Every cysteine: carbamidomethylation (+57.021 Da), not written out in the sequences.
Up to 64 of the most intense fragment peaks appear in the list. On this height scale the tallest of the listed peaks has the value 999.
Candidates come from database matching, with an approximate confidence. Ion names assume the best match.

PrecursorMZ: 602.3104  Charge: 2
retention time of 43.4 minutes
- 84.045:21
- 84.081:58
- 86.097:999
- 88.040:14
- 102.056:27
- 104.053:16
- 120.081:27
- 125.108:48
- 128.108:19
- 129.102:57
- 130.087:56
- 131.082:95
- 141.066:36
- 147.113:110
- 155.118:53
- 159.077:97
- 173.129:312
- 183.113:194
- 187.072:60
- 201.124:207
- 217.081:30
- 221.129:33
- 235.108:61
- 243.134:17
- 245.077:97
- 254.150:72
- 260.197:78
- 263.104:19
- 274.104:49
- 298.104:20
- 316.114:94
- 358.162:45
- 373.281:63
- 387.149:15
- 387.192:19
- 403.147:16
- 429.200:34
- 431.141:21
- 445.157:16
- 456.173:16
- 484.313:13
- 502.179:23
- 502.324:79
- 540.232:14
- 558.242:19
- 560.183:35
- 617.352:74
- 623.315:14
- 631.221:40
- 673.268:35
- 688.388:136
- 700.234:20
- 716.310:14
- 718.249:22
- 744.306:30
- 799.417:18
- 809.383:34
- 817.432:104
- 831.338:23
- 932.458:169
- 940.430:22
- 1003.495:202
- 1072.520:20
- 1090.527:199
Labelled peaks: 147.113 (y1 +K) | 260.197 (y2 +L) | 373.281 (y3 +L) | 502.324 (y4 +E) | 617.352 (y5 +D) | 688.388 (y6 +A) | 817.432 (y7 +E) | 932.458 (y8 +D) | 1003.495 (y9 +A) | 1090.527 (y10 +S) | 201.124 (b2 +LS) | 387.192 (b4 +AD) | 831.338 (b8) | 129.102 (y1-H2O) | 130.087 (y1-NH3) | 484.313 (y4-H2O) | 799.417 (y7-H2O) | 1072.520 (y10-H2O) | 183.113 (b2-H2O) | 254.150 (b3-H2O) | 173.129 (a2) | 131.082 (internal-SA-CO) | 141.066 (internal-SA-H2O) | 159.077 (internal-SA) | 187.072 (internal-AD) | 217.081 (internal-DE-CO) | 243.134 (internal-EL) | 245.077 (internal-DE) | 274.104 (internal-SAD) | 298.104 (internal-ADE-H2O) | 316.114 (internal-ADE) | 358.162 (internal-DEL) | 387.149 (internal-ADEA) | 403.147 (internal-SADE) | 429.200 (internal-ADEL) | 431.141 (internal-DEAD) | 445.157 (internal-EADE) | 84.045 (imm E-H2O) | 84.081 (imm K-NH3) | 86.097 (imm L/I) | 88.040 (imm D) | 102.056 (imm E)
Candidate: LSADEADELLK (confidence 0.99)
Modifications: none
Calculated monoisotopic mass: 1202.6030 Da
Mass error: +2.7 ppm
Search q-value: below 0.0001
Order taken from the database: none

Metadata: The digest was prepared with trypsin. Which fragmentation method? HCD.